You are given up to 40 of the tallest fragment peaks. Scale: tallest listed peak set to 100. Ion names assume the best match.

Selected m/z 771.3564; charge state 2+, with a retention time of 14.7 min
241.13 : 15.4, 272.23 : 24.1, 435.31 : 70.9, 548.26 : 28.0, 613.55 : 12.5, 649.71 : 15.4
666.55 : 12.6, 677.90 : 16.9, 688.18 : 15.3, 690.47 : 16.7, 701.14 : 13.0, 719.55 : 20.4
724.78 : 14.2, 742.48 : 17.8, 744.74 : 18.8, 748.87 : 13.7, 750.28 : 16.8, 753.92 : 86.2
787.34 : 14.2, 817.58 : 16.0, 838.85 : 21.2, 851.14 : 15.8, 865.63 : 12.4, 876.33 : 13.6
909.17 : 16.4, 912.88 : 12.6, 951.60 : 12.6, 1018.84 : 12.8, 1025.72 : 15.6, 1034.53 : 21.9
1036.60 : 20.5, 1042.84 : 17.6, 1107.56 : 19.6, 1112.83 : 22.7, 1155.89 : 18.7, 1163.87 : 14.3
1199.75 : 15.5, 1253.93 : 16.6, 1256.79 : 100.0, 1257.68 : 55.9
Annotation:
272.23 y2 +PR
435.31 y3 +Y
548.26 y4 +L
649.71 y5 +T
865.63 y7 +SE
1025.72 y8 +C[Carbamidomethyl]
1112.83 y9 +S
1199.75 y10 +S
1256.79 y11 +G
1107.56 b10
1257.68 y11 iso1
Rank 1: WVGSSC[Carbamidomethyl]SETLYPR, confident
PTMs: carbamidomethylation on C6
Elemental formula: C67H100N18O22S
Precursor mass error: +0.1 ppm
Intensity explained: 42%
Bond coverage: 9 of 12
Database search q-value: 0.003
Species: Phaeodactylum tricornutum
Order not fixed by the main ion series: W1-V2, S7-E8, P12-R13

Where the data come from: Species: Phaeodactylum tricornutum. In vivo crosslinking with photoreactive amino acids, enrichment of Rubisco (RbcL)-containing fractions, LC-MS/MS on an LTQ Orbitrap. Digestion protease: trypsin. The instrument used was LTQ Orbitrap. Low-resolution MS/MS; allow 0.5 m/z on fragment masses.